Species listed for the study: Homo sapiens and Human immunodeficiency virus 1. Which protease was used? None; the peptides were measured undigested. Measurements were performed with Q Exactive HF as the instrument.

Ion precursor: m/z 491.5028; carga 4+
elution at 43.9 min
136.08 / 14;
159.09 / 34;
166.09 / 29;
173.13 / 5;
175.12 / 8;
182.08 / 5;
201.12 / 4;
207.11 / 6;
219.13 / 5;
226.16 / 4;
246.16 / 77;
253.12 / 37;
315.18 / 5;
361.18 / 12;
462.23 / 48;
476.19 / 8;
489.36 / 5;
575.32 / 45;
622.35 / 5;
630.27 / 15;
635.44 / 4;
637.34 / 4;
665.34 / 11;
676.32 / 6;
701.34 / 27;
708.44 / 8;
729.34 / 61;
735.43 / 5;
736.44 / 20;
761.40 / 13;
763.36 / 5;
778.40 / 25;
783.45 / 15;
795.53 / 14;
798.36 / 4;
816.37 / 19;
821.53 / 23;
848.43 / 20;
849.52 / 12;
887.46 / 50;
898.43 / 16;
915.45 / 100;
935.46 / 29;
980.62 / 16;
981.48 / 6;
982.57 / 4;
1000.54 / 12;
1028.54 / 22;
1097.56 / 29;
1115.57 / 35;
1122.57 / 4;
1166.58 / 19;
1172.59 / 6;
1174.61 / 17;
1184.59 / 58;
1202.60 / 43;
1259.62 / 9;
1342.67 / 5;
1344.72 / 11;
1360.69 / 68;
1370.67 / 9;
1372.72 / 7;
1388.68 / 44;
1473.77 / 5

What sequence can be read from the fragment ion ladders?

The precursor ion (m/z 491.5028, charge 4+) has a neutral mass of 1961.982 Da.

From the C-terminus, the y series, with water plus one proton (19.018) as its origin:
y1 175.12: +156.10 = R
y2 246.16: +71.04 = A
y3 361.18: +115.02 = D
y4 462.23: +101.05 = T
y5 575.32: +113.09 = L/I
y6 761.40: +186.08 = W
y7 848.43: +87.03 = S
y8 935.46: +87.03 = S
Step from the last y ion to MH+: 1027.53 = a gap, not read here

The b series goes from the N-terminus, and its starting value is a proton (1.007):
b(n) 778.40: +777.39 = a gap, not read here
b(n) 915.45: +137.05 = H
b(n) 1028.54: +113.09 = L/I
b(n) 1115.57: +87.03 = S
b(n) 1202.60: +87.03 = S
b(n) 1388.68: +186.08 = W

That gives <777.39>HLSSWLTDAR; these steps do not settle the rest. Any L could be I.

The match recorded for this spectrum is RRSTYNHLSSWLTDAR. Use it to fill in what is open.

RRSTYN accounts for the 777.39 gap (calc. 777.388).
Peptide mass: 1961.982 Da (calculated).

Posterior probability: 99%
Explained peaks:
136.08	imm Y
159.09	imm W
173.13	internal LS-CO
175.12	y1
201.12	internal LS
246.16	y2
361.18	y3
462.23	y4
575.32	y5
761.40	y6
778.40	b6
848.43	y7
887.46	a7
898.43	b7-NH3
915.45	b7
935.46	y8
1000.54	a8
1028.54	b8
1097.56	b9-H2O
1115.57	b9
1174.61	a10
1184.59	b10-H2O
1202.60	b10
1360.69	a11
1370.67	b11-H2O
1388.68	b11